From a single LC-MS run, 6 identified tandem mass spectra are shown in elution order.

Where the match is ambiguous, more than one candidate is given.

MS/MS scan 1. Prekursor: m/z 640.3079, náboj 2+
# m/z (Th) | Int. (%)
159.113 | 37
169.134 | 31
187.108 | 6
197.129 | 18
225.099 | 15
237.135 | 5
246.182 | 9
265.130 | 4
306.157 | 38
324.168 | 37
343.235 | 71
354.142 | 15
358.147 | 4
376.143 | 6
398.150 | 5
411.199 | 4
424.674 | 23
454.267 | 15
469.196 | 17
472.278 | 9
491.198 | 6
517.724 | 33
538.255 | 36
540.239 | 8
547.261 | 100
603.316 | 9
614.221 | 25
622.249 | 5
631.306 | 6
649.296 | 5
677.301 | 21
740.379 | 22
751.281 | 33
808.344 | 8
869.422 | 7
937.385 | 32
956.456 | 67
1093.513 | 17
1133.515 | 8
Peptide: SVHSEHMEPVK
Estimated confidence: 0.99
Share of listed intensity explained: 87% | From protein: Glutamate dehydrogenase (SPO1743, Q5LSM4) | Position in protein: 61-71 | Taxon: Ruegeria pomeroyi
Fragment annotation:
a2 159.113
internal PV-CO 169.134
b2 187.108
internal PV 197.129
internal HS 225.099
internal VH 237.135
y2 246.182
b3-H2O 306.157
b3 324.168
y3 343.235
internal HSE 354.142
internal MEP 358.147
internal EHM 398.150
b4 411.199
y4-H2O 454.267
b8^2 469.196
y4 472.278
internal HSEH 491.198
b9^2 517.724
y9-H2O^2 538.255
b5 540.239
y9^2 547.261
y5 603.316
precursor-H2O^2 631.306
b6 677.301
y6 740.379
b7 808.344
y7 869.422
b8 937.385
y8 956.456
y9 1093.513
b10 1133.515

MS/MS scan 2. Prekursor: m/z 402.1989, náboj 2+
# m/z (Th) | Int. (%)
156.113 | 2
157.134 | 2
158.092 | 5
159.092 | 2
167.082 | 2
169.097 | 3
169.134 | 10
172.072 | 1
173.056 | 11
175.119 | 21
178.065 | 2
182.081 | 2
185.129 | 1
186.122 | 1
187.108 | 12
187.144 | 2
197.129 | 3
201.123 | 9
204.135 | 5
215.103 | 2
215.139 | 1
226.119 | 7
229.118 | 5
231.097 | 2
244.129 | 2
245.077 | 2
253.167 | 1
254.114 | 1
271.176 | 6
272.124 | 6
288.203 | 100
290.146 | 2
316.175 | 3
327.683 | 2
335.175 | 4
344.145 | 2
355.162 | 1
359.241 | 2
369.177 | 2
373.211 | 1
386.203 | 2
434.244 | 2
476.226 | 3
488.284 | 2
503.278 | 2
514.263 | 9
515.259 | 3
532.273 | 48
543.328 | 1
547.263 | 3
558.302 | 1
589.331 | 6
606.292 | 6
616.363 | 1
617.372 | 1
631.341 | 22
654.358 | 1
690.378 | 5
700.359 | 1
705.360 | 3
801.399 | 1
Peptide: GDVEDLR
Estimated confidence: 0.95
Share of listed intensity explained: 72% | From protein: Glutamate dehydrogenase (SPO1743, Q5LSM4) | Position in protein: 450-456 | Taxon: Ruegeria pomeroyi
Fragment annotation:
y1-NH3 158.092
b2 173.056
y1 175.119
internal DV-CO 187.108
internal VE-CO 201.123
internal DV 215.103
internal VE 229.118
a3 244.129
internal ED 245.077
b3-H2O 254.114
y2-NH3 271.176
b3 272.124
y2 288.203
y5^2 316.175
internal DVE 344.145
y3-NH3 386.203
y4-H2O 514.263
y4 532.273
y5 631.341

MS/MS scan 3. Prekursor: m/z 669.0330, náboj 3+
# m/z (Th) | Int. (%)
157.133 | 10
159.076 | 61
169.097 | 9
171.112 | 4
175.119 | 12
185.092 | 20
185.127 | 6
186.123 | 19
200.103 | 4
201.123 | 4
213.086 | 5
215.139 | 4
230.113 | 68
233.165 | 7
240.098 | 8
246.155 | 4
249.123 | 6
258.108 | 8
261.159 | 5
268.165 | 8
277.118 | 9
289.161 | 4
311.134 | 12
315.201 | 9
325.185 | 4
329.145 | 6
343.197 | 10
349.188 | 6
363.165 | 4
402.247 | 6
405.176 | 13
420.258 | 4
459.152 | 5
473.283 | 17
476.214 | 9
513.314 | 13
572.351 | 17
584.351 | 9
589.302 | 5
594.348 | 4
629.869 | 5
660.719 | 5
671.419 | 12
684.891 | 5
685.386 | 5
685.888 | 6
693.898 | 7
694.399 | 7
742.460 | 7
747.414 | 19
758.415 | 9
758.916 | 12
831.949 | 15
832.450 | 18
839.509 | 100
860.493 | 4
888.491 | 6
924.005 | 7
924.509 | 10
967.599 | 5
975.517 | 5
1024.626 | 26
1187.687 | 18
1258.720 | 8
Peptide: SAALFEQAYGKPAVVALNR
Estimated confidence: 0.99
Share of listed intensity explained: 86% | From protein: Oxidoreductase, FAD-binding protein (SPO0642, Q5LVQ8) | Position in protein: 43-61 | Taxon: Ruegeria pomeroyi
Fragment annotation:
internal AL-CO 157.133
b2 159.076
internal PA 169.097
internal AV 171.112
y1 175.119
internal AL 185.127
internal GK 186.123
internal QA 200.103
b3 230.113
internal LF-CO 233.165
internal EQ-H2O 240.098
internal FE-CO 249.123
internal EQ 258.108
internal LF 261.159
internal PAV 268.165
internal FE 277.118
y2 289.161
internal EQA-H2O 311.134
a4 315.201
b4-H2O 325.185
internal EQA 329.145
b4 343.197
internal YGK 349.188
internal QAY 363.165
y3 402.247
internal FEQ 405.176
y8^2 420.258
y4 473.283
internal FEQA 476.214
y5 572.351
y11^2 594.348
y12^2 629.869
y6 671.419
y13-NH3^2 685.386
y13-NH3^2+i 685.888
y13^2 693.898
y13^2+i 694.399
y7 742.460
y14^2 758.415
y14^2+i 758.916
y15^2 831.949
y15^2+i 832.450
y8 839.509
y16^2 888.491
y17^2 924.005
y17^2+i 924.509
y9 967.599
y10 1024.626
y11 1187.687
y12 1258.720

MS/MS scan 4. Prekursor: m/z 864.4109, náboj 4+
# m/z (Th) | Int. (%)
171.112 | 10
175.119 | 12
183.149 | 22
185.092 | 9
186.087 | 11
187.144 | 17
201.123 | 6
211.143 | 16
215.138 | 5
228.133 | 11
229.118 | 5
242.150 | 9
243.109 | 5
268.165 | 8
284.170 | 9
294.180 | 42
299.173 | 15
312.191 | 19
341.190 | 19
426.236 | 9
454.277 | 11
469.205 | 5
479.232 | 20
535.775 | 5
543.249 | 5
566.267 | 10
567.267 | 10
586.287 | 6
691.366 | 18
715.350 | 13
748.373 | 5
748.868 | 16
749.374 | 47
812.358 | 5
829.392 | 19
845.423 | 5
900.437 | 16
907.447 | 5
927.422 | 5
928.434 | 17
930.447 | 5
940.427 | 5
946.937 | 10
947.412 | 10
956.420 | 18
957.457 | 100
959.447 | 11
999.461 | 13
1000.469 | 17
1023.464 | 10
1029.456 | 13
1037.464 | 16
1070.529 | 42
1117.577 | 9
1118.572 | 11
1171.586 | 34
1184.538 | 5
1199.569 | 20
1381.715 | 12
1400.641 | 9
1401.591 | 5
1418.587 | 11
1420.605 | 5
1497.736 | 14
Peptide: IGQGSNVQENC[Carbamidomethyl]VMHIDAGYPLTIGANC[Carbamidomethyl]TIGHK
Estimated confidence: 0.90
Share of listed intensity explained: 63% | From protein: Bacterial transferase family protein (SPO1946, Q5LS24) | Position in protein: 52-83 | Taxon: Ruegeria pomeroyi
Fragment annotation:
b2 171.112
internal PL-CO 183.149
internal GQ 186.087
internal LT-CO 187.144
internal ID-CO 201.123
internal PL 211.143
internal LT 215.138
internal VQ 228.133
internal ID 229.118
internal IGA 242.150
internal GQG 243.109
y2 284.170
internal PLT-H2O 294.180
b3 299.173
internal PLT 312.191
y3 341.190
y4 454.277
y9^2 479.232
y10^2 535.775
y11^2 586.287
y13^2 691.366
y6 715.350
y7-NH3 812.358
y7 829.392
y8 900.437
b17^2 927.422
y9-NH3 940.427
b18-H2O^2 946.937
b18-NH3^2 947.412
y9 957.457
b19^2 1037.464
y10 1070.529
y11 1171.586
b22-NH3^2 1184.538
y13 1381.715

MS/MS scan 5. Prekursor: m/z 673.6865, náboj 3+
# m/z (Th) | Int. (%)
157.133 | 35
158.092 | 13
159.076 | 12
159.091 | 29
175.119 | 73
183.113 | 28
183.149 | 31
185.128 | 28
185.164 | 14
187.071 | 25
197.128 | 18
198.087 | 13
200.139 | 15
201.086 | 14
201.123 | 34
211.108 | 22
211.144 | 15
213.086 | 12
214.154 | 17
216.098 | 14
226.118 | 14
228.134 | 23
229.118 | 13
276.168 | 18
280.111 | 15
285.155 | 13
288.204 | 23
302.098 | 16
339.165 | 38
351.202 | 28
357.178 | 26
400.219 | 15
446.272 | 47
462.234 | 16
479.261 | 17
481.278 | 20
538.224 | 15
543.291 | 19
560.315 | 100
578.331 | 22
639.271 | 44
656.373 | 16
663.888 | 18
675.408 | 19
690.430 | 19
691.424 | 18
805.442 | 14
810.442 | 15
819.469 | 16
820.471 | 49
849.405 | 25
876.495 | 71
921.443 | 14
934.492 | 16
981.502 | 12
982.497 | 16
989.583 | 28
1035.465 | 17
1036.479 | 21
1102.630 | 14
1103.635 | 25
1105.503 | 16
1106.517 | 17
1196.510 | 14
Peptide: ALNTVIATEDGENLVQGFK
Estimated confidence: 0.90
Share of listed intensity explained: 15% | From protein: Glycine--tRNA ligase beta subunit (glyS, Q5LTQ5) | Position in protein: 607-625 | Taxon: Ruegeria pomeroyi
Fragment annotation:
a2 157.133
b2 185.128
y3 351.202
b4 400.219
y4-NH3 462.234
y4 479.261
b5-H2O 481.278
y5 578.331
y6 691.424
y7 805.442
y8 934.492
Apparently also in the isolation window: DGEVHTPLADC[Carbamidomethyl]FLNGITR/3 at m/z 672.33, with y1 175.119, y2 276.168, b3 302.098, y4 446.272, b5 538.224, y5 560.315, b6 639.271, y7 820.471, b8 849.405

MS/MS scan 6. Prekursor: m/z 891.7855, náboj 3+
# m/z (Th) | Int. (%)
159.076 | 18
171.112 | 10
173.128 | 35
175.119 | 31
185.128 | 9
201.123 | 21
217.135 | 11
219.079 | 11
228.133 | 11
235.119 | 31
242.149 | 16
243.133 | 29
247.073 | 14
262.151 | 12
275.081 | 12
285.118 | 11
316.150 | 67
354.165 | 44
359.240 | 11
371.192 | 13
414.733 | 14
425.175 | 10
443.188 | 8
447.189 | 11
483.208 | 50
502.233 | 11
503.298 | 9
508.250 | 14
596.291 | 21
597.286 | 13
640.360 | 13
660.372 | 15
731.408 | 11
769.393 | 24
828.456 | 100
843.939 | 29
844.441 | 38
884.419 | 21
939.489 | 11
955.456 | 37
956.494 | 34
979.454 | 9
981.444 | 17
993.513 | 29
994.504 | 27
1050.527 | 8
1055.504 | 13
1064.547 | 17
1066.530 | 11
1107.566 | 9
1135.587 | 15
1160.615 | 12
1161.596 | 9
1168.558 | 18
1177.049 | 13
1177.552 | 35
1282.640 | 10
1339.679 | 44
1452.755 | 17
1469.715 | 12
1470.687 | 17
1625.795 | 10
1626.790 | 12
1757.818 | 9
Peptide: SASGGTLLANDPHLGFAAPSTWYLAR
Estimated confidence: 0.90
Share of listed intensity explained: 22% | From protein: Penicillin amidase family protein (SPO2078, Q5LRP7) | Position in protein: 272-297 | Taxon: Ruegeria pomeroyi
Fragment annotation:
b2 159.076
y1 175.119
b4-H2O 285.118
y3 359.240
b6-H2O 443.188
y15^2 843.939
y15^2+i 844.441
y8 993.513
y19^2 1050.527
y9 1064.547
y10 1135.587
y12 1339.679
y13 1452.755
Apparently also in the isolation window: SLDMMLGALNC[Carbamidomethyl]PFGTGHMGVTAENVADEHQISR/4 at m/z 890.41, with b2 201.123, y2 262.151, b3 316.150, b4 447.189, y6 769.393, y7 884.419, y8 955.456, y15 1625.795

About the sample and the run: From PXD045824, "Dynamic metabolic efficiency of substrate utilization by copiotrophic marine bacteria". Organisms in this study: Alteromonas macleodii and Ruegeria pomeroyi DSS-3. Conditions of this sample: strain: DSS-3; material: cells; medium: acetate. Proteolysis: trypsin. The instrument in this experiment was Orbitrap Fusion.